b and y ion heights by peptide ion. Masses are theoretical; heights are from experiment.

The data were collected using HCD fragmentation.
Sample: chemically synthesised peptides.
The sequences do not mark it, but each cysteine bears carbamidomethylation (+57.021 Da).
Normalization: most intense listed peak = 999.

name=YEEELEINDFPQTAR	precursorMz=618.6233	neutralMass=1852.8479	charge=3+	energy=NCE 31
Product m/z	height	label
175.119	468	y1
286.661	148	y5^2
293.113	999	b2
347.204	76	y3
360.195	123	y6^2
422.156	36	b3
551.198	57	b4
572.315	221	y5
664.282	23	b5
719.383	83	y6
793.325	38	b6
834.410	18	y7
906.409	22	b7
948.453	17	y8
1061.537	15	y9

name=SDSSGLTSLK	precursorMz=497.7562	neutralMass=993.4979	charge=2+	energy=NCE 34
Product m/z	height	label
147.113	484	y1
203.066	909	b2
260.197	162	y2
290.098	93	b3
347.229	340	y3
448.277	403	y4
561.361	146	y5
618.382	730	y6
705.414	580	y7
792.446	999	y8
907.473	156	y9

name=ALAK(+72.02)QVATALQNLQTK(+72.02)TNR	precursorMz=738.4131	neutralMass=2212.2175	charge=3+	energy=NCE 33
Product m/z	height	label
175.119	326	y1
185.128	208	b2
256.166	83	b3
289.162	115	y2
390.210	326	y3
428.250	114	b8^2
456.282	145	b4
584.340	156	b5
590.326	252	y4
683.409	191	b6
691.373	812	y5
754.446	148	b7
819.432	999	y6
855.493	99	b8
926.531	210	b9
932.516	410	y7
1039.615	64	b10
1046.559	598	y8
1174.617	341	y9

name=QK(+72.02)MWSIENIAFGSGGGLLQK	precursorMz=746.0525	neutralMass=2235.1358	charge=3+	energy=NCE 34
Product m/z	height	label
147.113	279	y1
275.171	267	y2
329.182	218	b2
388.255	197	y3
460.222	170	b3
482.267	82	y10^2
488.234	74	b7^2
601.797	125	b9^2
615.382	93	y6
646.302	181	b4
672.404	270	y7
733.334	227	b5
759.436	254	y8
811.388	70	b14^2
816.457	999	y9
846.418	170	b6
963.526	612	y10
975.460	239	b7
1034.563	496	y11
1089.503	425	b8
1202.587	48	b9
1261.690	60	y13

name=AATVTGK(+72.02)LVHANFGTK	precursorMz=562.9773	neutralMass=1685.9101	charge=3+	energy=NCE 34
Product m/z	height	label
143.081	283	b2
147.113	275	y1
244.129	259	b3
248.160	90	y2
305.182	104	y3
343.198	31	b4
387.698	99	y7^2
452.250	74	y4
566.293	187	y5
593.833	99	y10^2
622.343	461	y11^2
637.330	290	y6
672.867	999	y12^2
722.401	170	y13^2
772.925	95	y14^2
774.389	607	y7
873.458	449	y8
986.542	346	y9
1186.658	45	y10
1243.679	67	y11
1344.727	83	y12

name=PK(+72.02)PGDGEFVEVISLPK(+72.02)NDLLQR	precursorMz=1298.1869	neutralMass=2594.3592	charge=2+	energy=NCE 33
Product m/z	height	label
175.119	104	y1
298.176	594	b2
303.178	48	y2
416.262	32	y3
452.250	39	b4
529.346	253	y4
567.277	116	b5
644.373	47	y5
753.341	53	b7
758.416	34	y6
900.410	46	b8
958.532	19	y7
999.478	49	b9
1055.584	999	y8
1128.521	56	b10
1149.602	173	y20^2
1168.668	171	y9
1227.589	34	b11
1249.661	27	y21^2
1255.700	586	y10
1340.673	21	b12
1368.785	387	y11
1467.853	226	y12
1596.896	269	y13
1695.964	109	y14
1843.032	87	y15
1972.075	21	y16

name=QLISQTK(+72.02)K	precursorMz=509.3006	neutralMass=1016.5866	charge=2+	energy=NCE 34
Product m/z	height	label
147.113	999	y1
242.150	865	b2
355.234	98	b3
442.266	894	b4
570.325	461	b5

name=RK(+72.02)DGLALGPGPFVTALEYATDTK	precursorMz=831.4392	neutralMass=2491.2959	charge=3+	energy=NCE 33
Product m/z	height	label
147.113	119	y1
248.160	228	y2
357.201	29	b6^2
357.224	22	b2
363.187	90	y3
442.253	29	b8^2
464.235	179	y4
472.251	101	b3
490.780	22	b9^2
519.291	62	b10^2
535.272	115	y5
642.357	178	b5
698.336	227	y6
713.394	480	b6
728.372	50	y13^2
805.409	105	y15^2
826.478	565	b7
827.378	246	y7
833.920	64	y16^2
883.500	999	b8
940.462	273	y8
1011.499	241	y9
1037.574	543	b10
1112.547	601	y10
1211.615	239	y11
1281.695	102	b12
1358.684	71	y12
1380.763	57	b13
1455.737	124	y13
1512.758	100	y14
1609.811	58	y15

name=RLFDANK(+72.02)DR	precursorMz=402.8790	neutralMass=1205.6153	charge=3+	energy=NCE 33
Product m/z	height	label
175.119	488	y1
245.635	19	y3^2
270.192	323	b2
290.146	351	y2
302.166	14	b5^2
417.261	241	b3
490.262	359	y3
532.288	999	b4
603.325	129	b5
604.305	269	y4
675.342	58	y5
717.368	84	b6

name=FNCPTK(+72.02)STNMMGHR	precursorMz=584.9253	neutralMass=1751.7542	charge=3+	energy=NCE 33
Product m/z	height	label
175.119	469	y1
250.624	40	y4^2
262.119	713	b2
312.178	139	y2
316.144	53	y5^2
369.199	617	y3
423.689	44	y7^2
467.205	62	y8^2
500.240	656	y4
567.263	141	y9^2
617.787	142	y10^2
631.280	389	y5
666.313	665	y11^2
745.323	499	y6
846.371	413	y7
933.403	999	y8
1133.519	346	y9
1234.567	195	y10
1331.620	157	y11

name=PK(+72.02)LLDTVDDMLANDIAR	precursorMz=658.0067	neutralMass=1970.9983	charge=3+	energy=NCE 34
Product m/z	height	label
175.119	200	y1
246.156	85	y2
298.176	202	b2
359.240	258	y3
370.713	31	b6^2
411.260	195	b3
420.247	33	b7^2
474.267	83	y4
524.344	144	b4
588.310	420	y5
639.371	236	b5
659.347	999	y6
740.419	336	b6
772.431	556	y7
839.487	39	b7
903.472	122	y8
954.514	54	b8
1018.499	85	y9
1069.541	420	b9
1133.526	171	y10
1200.582	47	b10

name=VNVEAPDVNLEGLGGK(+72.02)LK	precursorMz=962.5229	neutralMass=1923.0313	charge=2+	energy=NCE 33
Product m/z	height	label
147.113	80	y1
214.119	999	b2
260.197	117	y2
313.187	270	b3
442.230	100	b4
460.313	50	y3
513.267	73	b5
517.334	85	y4
574.356	301	y5
610.320	18	b6
687.440	82	y6
706.393	63	y13^2
725.346	25	b7
744.461	364	y7
873.504	192	y8
986.588	116	y9
1100.631	220	y10
1199.699	129	y11
1314.726	75	y12
1411.779	796	y13
1482.816	167	y14
1611.859	67	y15